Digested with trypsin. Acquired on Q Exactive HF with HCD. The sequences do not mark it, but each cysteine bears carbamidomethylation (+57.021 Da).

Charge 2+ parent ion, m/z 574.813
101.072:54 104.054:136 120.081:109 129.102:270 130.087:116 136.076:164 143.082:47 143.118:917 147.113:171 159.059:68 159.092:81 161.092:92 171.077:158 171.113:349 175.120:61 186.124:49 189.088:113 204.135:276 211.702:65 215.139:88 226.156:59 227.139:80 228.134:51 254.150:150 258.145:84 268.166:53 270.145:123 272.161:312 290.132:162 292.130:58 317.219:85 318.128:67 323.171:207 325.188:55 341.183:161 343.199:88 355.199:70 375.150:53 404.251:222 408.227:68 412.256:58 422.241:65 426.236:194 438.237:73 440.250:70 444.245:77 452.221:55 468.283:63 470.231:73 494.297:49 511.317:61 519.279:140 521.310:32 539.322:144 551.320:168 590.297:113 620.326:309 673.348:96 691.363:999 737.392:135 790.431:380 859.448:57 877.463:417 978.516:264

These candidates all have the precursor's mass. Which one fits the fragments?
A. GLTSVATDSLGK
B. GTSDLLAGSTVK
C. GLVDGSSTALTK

The answer is A. b and y ions that find a matching peak: 12 for A, 1 for B and 3 for C.

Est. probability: 0.99
Peaks accounted for: 147.113: y_1, 204.135: y_2, 317.219: y_3, 404.251: y_4, 519.279: y_5, 620.326: y_6, 691.363: y_7, 790.431: y_8, 877.463: y_9, 978.516: y_10, 171.113: b_2, 272.161: b_3, 129.102: y_1-H2O, 130.087: y_1-NH3, 186.124: y_2-H2O, 673.348: y_7-H2O, 859.448: y_9-H2O, 254.150: b_3-H2O, 341.183: b_4-H2O, 440.250: b_5-H2O, 143.118: a_2, 161.092: int(TS-CO), 171.077: int(TS-H2O), 189.088: int(TS), 215.139: int(LT), 258.145: int(SVA), 375.150: int(ATDS)